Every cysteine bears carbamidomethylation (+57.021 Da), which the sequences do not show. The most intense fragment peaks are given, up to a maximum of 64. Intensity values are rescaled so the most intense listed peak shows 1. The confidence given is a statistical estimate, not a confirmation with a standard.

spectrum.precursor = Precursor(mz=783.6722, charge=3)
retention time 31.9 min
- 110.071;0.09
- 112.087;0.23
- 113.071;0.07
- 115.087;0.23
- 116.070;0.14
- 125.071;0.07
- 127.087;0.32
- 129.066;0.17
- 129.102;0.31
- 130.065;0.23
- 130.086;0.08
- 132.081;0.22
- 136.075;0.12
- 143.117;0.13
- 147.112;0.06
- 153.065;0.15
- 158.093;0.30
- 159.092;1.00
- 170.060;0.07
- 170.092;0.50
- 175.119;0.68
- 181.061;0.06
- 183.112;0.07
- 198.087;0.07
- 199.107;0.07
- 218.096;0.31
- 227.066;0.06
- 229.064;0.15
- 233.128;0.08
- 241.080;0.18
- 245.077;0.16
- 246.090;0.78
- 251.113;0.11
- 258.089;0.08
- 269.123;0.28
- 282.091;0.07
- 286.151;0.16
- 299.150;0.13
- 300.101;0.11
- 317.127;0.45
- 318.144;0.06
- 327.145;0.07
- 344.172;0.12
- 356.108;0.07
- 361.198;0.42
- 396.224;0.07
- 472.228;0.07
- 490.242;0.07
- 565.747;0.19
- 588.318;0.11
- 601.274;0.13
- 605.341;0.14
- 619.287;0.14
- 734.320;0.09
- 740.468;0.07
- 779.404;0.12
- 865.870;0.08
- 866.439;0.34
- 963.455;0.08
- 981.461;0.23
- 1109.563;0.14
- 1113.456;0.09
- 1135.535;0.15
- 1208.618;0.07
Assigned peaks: 112.087: R-17 immonium; 158.093: y1-17; 159.092: W immonium; 175.119: y1; 269.123: b2-17; 286.151: b2; 344.172: y2-17; 361.198: y2; 472.228: b3; 490.242: y3; 565.747: b8^2; 601.274: b4; 619.287: y4; 734.320: y5; 865.870: b13^2; 1113.456: b8-17
Peptide: ERWEREEDEEQVDEEWR
ID confidence: secure
Modifications: none
Calculated mass: 2347.9941 Da
Precursor error: +0.3 ppm
Share of listed intensity explained: 35%
Cleavages seen: 9 of 16
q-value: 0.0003
Residues whose order the peaks leave open: E1-R2, R5-D8, E9-V12

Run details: Proteins were subjected to digestion with trypsin. Tandem mass spectra were obtained by HCD.